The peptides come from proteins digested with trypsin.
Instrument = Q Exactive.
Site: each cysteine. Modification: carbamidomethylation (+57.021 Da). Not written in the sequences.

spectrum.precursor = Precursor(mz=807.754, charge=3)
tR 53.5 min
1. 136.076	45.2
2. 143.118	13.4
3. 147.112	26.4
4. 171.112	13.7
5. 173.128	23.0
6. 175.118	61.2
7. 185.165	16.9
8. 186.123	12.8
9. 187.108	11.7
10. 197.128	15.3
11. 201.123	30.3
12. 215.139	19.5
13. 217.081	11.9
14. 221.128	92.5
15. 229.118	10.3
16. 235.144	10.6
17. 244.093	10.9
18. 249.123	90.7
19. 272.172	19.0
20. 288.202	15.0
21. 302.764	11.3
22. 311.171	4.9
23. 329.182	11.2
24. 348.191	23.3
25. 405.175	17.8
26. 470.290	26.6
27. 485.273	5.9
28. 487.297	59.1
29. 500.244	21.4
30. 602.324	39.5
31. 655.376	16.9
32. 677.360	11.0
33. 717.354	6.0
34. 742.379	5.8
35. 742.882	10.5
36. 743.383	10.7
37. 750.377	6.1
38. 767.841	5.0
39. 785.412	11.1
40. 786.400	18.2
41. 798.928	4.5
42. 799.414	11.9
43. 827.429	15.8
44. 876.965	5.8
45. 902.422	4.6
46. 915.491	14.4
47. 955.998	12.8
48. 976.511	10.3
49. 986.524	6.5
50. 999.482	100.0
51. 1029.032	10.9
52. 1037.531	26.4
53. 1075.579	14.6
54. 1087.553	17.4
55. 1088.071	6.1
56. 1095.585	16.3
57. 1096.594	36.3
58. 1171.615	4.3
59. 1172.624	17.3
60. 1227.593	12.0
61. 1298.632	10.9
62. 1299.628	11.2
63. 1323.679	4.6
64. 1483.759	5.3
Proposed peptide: TFVYGTVGIGKAEVPGQDN(deam)SKPR
Assignment confidence: 0.99
Not ruled out: none found
Modifications: deamidation on N19
Intensity explained: 67%
Backbone bonds with an ion: 16 of 22
Observed mass: 2420.240 Da
Residues the ladder does not order: T1-F2, G5-T6, G8-I9, G10-K11, G16-Q17, S20-K21
Ions assigned:
imm. Y 136.08
GI-CO internal 143.12
GI internal 171.11
TV-CO internal 173.13
y1 175.12
GK internal 186.12
VP internal 197.13
TV internal 201.12
a2 221.13
EV internal 229.12
y4-H2O++ 235.14
QD internal 244.09
b2 249.12
y2 272.17
KAE-H2O internal 311.17
KAE internal 329.18
b3 348.19
y4 487.30
y9++ 500.24
y5 602.32
y6 717.35
y14++ 742.38
b7-H2O 750.38
y16++ 827.43
y17++ 876.97
y8 902.42
y19++ 956.00
y9 999.48
y20++ 1037.53
y11 1227.59
y12 1298.63
y12 iso1 1299.63
b13 1323.68
y14 1483.76